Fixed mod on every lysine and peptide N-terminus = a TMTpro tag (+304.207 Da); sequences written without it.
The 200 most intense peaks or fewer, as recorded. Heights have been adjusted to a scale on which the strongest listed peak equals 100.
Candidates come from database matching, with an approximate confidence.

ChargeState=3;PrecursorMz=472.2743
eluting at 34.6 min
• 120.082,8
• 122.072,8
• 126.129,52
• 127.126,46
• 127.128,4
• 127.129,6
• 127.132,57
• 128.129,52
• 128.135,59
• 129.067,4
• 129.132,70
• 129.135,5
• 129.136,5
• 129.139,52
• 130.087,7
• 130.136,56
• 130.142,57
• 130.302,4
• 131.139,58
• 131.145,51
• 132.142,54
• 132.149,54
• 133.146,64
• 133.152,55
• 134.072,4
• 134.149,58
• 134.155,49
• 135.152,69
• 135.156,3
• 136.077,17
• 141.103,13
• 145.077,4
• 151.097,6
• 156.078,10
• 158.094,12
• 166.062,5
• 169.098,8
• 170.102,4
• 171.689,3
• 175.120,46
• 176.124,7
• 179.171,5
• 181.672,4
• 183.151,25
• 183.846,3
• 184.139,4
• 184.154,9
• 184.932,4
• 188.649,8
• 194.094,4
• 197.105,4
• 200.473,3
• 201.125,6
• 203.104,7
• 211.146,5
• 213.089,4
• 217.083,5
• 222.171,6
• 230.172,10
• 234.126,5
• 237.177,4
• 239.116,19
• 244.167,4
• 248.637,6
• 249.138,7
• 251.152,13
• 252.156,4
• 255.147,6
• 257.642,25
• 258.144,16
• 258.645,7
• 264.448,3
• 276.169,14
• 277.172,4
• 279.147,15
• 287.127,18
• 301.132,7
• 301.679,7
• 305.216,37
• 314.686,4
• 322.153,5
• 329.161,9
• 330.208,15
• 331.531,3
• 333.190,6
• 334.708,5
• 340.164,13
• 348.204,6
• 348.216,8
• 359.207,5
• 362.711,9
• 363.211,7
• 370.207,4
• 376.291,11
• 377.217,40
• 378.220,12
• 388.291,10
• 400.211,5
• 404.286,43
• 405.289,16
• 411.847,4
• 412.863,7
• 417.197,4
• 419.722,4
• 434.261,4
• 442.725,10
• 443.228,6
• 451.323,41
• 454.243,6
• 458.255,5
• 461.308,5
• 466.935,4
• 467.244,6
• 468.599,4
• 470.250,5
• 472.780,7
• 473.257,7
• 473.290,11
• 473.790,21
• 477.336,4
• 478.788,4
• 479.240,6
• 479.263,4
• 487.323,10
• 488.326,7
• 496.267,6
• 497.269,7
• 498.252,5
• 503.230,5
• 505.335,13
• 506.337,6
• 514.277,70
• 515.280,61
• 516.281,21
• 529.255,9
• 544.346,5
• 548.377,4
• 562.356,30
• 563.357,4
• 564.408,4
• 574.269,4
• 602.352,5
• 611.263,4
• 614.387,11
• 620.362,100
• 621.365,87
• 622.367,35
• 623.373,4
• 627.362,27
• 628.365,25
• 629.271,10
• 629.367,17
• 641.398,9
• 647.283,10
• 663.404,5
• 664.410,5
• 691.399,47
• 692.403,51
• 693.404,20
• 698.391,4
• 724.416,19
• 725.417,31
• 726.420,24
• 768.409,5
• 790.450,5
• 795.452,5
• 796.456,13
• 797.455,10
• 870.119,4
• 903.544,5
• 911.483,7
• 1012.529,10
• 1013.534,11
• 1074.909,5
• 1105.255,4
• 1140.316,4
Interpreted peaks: 620.362 [b3], 514.277 [y4], 129.132 [reporter ion], 135.152 [reporter ion], 133.146 [reporter ion], 128.135 [reporter ion], 131.139 [reporter ion], 134.149 [reporter ion], 127.132 [reporter ion], 130.142 [reporter ion], 130.136 [reporter ion], 133.152 [reporter ion], 132.149 [reporter ion], 132.142 [reporter ion], 128.129 [reporter ion], 129.139 [reporter ion], 126.129 [reporter ion], 131.145 [reporter ion], 134.155 [reporter ion], 691.399 [b4], 175.120 [y1], 127.126 [reporter ion], 404.286 [b1], 377.217 [y3], 305.216 [tag ion], 627.362 [y5], 257.642 [y4²⁺], 183.151 [PI-CO internal], 724.416 [y6], 239.116 [HT internal], 405.289 [b1 isotope], 258.144 [y4²⁺ isotope], 276.169 [y2], 505.335 [b2], 251.152 [IH internal], 340.164 [HTT internal], 141.103 [AP-CO internal], 158.094 [y1-NH3], 378.220 [y3 isotope], 376.291 [a1], 487.323 [b2-H2O], 362.711 [y6²⁺], 184.154 [PI-CO internal isotope], 169.098 [AP internal], 258.645 [y4²⁺ 2nd isotope], 176.124 [y1 isotope], 203.104 [TT internal], 363.211 [y6²⁺ isotope], 348.204 [PIH internal], 506.337 [b2 isotope], 248.637 [y4-H2O²⁺], 127.129 [reporter ion], 496.267 [y4-H2O], 129.136 [reporter ion], 602.352 [b3-H2O], 217.083 [TD internal], 129.135 [reporter ion], 795.452 [y7], 211.146 [PI internal], 663.404 [a4], 359.207 [y3-H2O], 322.153 [HTT-H2O internal], 127.128 [reporter ion], 277.172 [y2 isotope], 252.156 [IH internal isotope], 477.336 [a2], 135.156 [reporter ion]
Plausible peptides:
1. VTDAPIHTTR (confident)
Molecular formula: C55[13C]7H104N16[15N]2O19
Calculated mass: 1413.7901 Da
Mass error: +7.8 ppm
Explained intensity: 63%
Backbone bonds with an ion: 9 of 9
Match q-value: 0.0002
Precursor neutral mass: 1413.801 Da

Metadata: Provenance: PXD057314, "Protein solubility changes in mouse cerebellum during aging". The sample comes from Mus musculus. Sample conditions: run type: fraction series; material: cerebellum; fraction: 54. Proteolytic enzyme: trypsin. Note that the data were acquired on Orbitrap Exploris 480 with HCD fragmentation.